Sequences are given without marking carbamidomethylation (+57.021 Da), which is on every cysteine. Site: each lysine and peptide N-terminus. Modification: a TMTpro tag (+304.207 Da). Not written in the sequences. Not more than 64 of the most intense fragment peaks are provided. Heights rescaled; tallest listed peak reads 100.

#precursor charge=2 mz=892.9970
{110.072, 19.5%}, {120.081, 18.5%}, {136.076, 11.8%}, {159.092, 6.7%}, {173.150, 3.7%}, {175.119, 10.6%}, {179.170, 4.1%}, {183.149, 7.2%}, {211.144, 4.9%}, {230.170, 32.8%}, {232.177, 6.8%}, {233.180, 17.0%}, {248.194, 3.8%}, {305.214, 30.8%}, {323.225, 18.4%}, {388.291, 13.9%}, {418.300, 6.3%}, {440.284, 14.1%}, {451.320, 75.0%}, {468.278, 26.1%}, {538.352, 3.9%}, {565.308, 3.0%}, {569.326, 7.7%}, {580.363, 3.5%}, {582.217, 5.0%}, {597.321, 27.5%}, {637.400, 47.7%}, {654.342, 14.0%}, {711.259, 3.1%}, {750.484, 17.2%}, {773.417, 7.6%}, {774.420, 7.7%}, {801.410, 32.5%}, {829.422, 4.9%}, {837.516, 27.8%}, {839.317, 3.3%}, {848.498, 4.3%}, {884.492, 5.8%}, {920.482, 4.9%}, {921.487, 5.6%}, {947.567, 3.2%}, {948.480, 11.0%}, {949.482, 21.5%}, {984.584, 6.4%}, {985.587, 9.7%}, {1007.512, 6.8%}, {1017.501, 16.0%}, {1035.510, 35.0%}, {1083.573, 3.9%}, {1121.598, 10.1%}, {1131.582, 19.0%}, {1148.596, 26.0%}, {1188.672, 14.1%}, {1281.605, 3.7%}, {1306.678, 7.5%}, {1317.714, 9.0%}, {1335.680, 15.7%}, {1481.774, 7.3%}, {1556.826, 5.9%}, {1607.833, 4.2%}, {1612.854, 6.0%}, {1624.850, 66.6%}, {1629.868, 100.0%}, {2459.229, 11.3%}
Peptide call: YEGFFSLWK - very high, 99%
Elemental formula: C76[13C]14H127N13[15N]4O20
Mass error: +0.0 ppm
Bonds covered: 8 of 8
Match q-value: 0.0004
Protein match: Mitochondrial 2-oxoglutarate/malate carrier protein (SLC25A11, A0A9F2RBH9)
Protein's organism: Python bivittatus
Precursor neutral mass: 1783.979 Da
Order taken from the database: none
Peak labels:
- 451.32: y1
- 637.40: y2
- 750.48: y3
- 837.52: y4
- 984.58: y5
- 1188.67: y7
- 1317.71: y8
- 468.28: b1
- 597.32: b2
- 654.34: b3
- 801.41: b4
- 948.48: b5
- 1035.51: b6
- 1148.60: b7
- 1017.50: b6-H2O
- 440.28: a1
- 569.33: a2
- 773.42: a4
- 920.48: a5
- 1007.51: a6
- 120.08: imm F
- 136.08: imm Y
- 159.09: imm W
- 305.21: tag ion
- 774.42: a4 isotope
- 921.49: a5 isotope

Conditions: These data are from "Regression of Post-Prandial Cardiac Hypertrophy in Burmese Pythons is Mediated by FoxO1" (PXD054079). The specimen is from Python bivittatus. Conditions of this sample: material: heart ventricle tissue; mixed: pooled feeding timepoints (TMT multiplex). Protein cleavage by trypsin. The instrument in this experiment was Q Exactive HF-X. The peak lists were processed by MaxQuant, which moves fragments of known charge to their 1+ m/z.